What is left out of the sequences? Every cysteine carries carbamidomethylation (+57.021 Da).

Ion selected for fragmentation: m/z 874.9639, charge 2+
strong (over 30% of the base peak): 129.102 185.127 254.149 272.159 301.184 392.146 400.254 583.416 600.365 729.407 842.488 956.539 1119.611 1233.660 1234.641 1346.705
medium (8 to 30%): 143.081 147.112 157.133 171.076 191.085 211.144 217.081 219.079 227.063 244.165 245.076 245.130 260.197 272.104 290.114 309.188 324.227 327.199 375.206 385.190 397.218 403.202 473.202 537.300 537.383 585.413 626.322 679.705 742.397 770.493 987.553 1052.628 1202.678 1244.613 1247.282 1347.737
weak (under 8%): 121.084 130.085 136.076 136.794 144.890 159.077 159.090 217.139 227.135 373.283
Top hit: LASMLNYNLESLVGPK
Estimated probability: 99%
Mods: none | Chemical formula: C78H129N19O24S | Explained intensity: 62% | Cleavages seen: 13 of 15 | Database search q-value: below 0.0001 | Observed mass: 1747.913 Da
Assigned peaks: {"y1-H2O": 129.10, "y1-NH3": 130.09, "Imm-Y": 136.08, "y1": 147.11, "a2": 157.13, "int AS": 159.08, "b2": 185.13, "int SM-CO": 191.09, "int ES": 217.08, "int SM": 219.08, "y2-NH3": 227.14, "y2": 244.17, "int ML": 245.13, "b3-H2O": 254.15, "int ASM-H2O": 272.10, "b3": 272.16, "int ASM": 290.11, "y3": 301.18, "a4": 375.21, "b4-H2O": 385.19, "y4": 400.25, "b4": 403.20, "y6": 600.37, "y7": 729.41, "y8": 842.49, "y9": 956.54, "y10": 1119.61, "y11": 1233.66, "y12": 1346.71}

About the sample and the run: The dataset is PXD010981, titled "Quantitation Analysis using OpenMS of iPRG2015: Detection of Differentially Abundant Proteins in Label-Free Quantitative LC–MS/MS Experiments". The sample comes from Saccharomyces cerevisiae. Experimental condition: strain: S288c (ATCC 204508); material: tryptic digest of whole cells with spiked-in protein digests; spike-in mixture: sample 1. Peptides were generated by digestion with trypsin. Acquisition: HCD on Q Exactive.